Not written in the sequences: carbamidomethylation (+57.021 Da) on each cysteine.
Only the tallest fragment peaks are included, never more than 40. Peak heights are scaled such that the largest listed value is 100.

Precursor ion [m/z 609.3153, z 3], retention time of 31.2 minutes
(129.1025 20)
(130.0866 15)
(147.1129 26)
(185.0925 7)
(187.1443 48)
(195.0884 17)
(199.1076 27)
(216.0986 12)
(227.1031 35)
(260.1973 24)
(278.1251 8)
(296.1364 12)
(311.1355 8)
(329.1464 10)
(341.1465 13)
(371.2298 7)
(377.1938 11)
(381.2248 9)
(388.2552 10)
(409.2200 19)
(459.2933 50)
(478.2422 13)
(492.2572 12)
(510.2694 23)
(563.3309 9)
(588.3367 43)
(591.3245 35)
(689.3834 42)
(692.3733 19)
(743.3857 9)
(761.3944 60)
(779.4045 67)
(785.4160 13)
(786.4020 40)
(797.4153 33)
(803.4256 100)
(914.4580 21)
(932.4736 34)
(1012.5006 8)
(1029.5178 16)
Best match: TIGHTVTSPENTEAQLK
Confidence: confident
Lower-ranked matches: n/a
Molecular formula: C77H128N22O29
Calculated monoisotopic mass: 1824.9218 Da
Precursor mass error: +1.3 ppm
Cleavages seen: 11 of 16
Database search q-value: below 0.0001
From protein: Phosphomannomutase (G4VLR0)
Order not shown by the fragments: T1-H4, V6-S8
Peak annotations: {"129.1025": "y1-H2O", "130.0866": "y1-NH3", "147.1129": "y1", "185.0925": "internal SP", "187.1443": "a2", "195.0884": "internal GH", "199.1076": "internal PE-CO", "216.0986": "internal NT", "227.1031": "internal PE", "260.1973": "y2", "278.1251": "internal GHT-H2O", "296.1364": "internal GHT", "311.1355": "internal EAQ-H2O", "329.1464": "internal EAQ", "341.1465": "internal PEN", "371.2298": "y3-NH3", "381.2248": "a4", "388.2552": "y3", "409.2200": "b4", "459.2933": "y4", "492.2572": "b5-H2O", "510.2694": "b5", "588.3367": "y5", "591.3245": "b6-H2O", "689.3834": "y6", "692.3733": "b7-H2O", "779.4045": "b8-H2O", "785.4160": "y7-H2O", "786.4020": "y7-NH3", "797.4153": "b8", "803.4256": "y7", "914.4580": "y8-H2O", "932.4736": "y8", "1012.5006": "y9-NH3", "1029.5178": "y9"}

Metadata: In terms of species, the sample is from Schistosoma mansoni. The sample: material: esophageal fragment; time: adult, 45 days after mouse infection. Protein digestion was performed with trypsin.